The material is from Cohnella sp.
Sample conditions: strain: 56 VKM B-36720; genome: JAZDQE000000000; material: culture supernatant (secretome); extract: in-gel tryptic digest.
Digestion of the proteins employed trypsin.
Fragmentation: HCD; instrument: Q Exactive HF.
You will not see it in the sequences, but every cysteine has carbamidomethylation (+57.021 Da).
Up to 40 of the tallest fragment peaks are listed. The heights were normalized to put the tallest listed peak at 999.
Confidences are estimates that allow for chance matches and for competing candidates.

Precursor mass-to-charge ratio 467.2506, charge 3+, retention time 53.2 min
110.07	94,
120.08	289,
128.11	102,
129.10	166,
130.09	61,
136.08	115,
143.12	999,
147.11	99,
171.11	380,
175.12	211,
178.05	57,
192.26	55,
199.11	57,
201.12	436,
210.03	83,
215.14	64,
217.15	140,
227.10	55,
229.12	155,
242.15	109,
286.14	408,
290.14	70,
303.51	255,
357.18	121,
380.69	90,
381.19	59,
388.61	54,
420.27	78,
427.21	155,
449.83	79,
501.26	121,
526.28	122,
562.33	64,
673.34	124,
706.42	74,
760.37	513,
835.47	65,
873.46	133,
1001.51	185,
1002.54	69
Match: GLDIGAISFVHDR, 99%
Theoretical neutral mass: 1398.7256 Da
Error: +3.1 ppm
Matched intensity: 72%
Cleavages seen: 10 of 12
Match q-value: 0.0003
Observed mass: 1398.730 Da
Peak assignments:
110.07	94 (Imm-H),
120.08	289 (Imm-F),
128.11	102 (unassigned),
129.10	166 (unassigned),
130.09	61 (unassigned),
136.08	115 (unassigned),
143.12	999 (a2),
147.11	99 (unassigned),
171.11	380 (b2),
175.12	211 (y1),
178.05	57 (unassigned),
192.26	55 (unassigned),
199.11	57 (unassigned),
201.12	436 (int. IS),
210.03	83 (unassigned),
215.14	64 (unassigned),
217.15	140 (unassigned),
227.10	55 (unassigned),
229.12	155 (int. LD),
242.15	109 (int. IGA),
286.14	408 (b3),
290.14	70 (y2),
303.51	255 (unassigned),
357.18	121 (int. DIGA),
380.69	90 (y6++),
381.19	59 (unassigned),
388.61	54 (unassigned),
420.27	78 (unassigned),
427.21	155 (y3),
449.83	79 (unassigned),
501.26	121 (y9++),
526.28	122 (y4),
562.33	64 (unassigned),
673.34	124 (y5),
706.42	74 (unassigned),
760.37	513 (y6),
835.47	65 (unassigned),
873.46	133 (y7),
1001.51	185 (y9),
1002.54	69 (unassigned)